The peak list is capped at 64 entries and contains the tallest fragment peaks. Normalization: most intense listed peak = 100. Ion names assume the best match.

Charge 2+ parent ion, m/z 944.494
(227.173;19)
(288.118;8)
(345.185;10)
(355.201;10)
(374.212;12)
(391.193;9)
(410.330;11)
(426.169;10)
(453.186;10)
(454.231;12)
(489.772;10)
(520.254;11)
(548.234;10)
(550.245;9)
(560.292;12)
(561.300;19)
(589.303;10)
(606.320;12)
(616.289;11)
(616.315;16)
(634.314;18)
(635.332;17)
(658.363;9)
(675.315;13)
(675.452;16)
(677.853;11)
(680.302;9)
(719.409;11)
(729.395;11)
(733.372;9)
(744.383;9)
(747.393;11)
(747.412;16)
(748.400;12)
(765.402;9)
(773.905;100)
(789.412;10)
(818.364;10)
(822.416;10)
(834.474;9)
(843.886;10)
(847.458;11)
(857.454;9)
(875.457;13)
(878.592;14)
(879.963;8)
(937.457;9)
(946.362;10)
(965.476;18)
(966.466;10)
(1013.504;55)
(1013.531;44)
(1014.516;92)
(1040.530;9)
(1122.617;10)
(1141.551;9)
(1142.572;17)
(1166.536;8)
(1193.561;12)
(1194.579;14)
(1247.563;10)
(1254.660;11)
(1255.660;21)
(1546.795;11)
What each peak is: 374.212 y(3) +QAR, 560.292 y(4) +W, 675.315 y(5) +D, 1013.504 y(8) +PQL, 1141.551 y(9) +Q, 1254.660 y(10) +L, 634.314 b(6), 747.412 b(7) +L, 875.457 b(8) +Q, 454.231 b(5)-NH3, 616.315 b(6)-H2O, 729.395 b(7)-H2O, 857.454 b(8)-H2O, 606.320 a(6), 847.458 a(8)
Match: AALTNYLQPQLDWQAR
Estimated probability: 90%
Molecular formula: C85H130N24O25 | Theoretical neutral mass: 1886.9639 Da | Cleavages seen: 6 of 15 | Source protein: Transport and Golgi organization protein 2 homolog (TANGO2, Q6ICL3) | Species: Homo sapiens | Precursor neutral mass: 1886.973 Da | Termini: one end was not made by the enzyme | Order not fixed by the main ion series: A1-Y6, P9-L11, Q14-R16

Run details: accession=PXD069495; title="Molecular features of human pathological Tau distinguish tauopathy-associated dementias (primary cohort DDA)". organism=Homo sapiens. The protein sample was treated with trypsin for digestion. MS/MS acquired on timsTOF Pro.